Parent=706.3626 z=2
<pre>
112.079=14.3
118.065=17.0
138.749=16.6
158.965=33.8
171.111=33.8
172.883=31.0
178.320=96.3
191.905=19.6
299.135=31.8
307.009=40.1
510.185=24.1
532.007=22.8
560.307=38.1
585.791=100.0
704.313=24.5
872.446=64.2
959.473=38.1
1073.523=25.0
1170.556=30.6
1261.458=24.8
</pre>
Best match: LGAPNSPSQPNTTK - good
Modifications: none; Molecular formula: C59H98N18O22; Theoretical neutral mass: 1410.7103 Da; Error: +0.2 ppm; Explained intensity: 50%; Backbone bonds with an ion: 6 of 13; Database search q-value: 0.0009; From protein: RNA-binding protein 25 (rbm25.S, Q08B25)
Assigned peaks:
560.307	y5
872.446	y8
959.473	y9
1073.523	y10
1170.556	y11
585.791	y11++
171.111	b2
299.135	internal-PNS

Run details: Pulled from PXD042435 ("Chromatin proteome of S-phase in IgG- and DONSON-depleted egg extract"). The origin of the sample is Xenopus laevis. Sample details: material: egg extract replicating chromatin; fraction: band 06. Enzyme: trypsin. Which instrument? Orbitrap Fusion Lumos.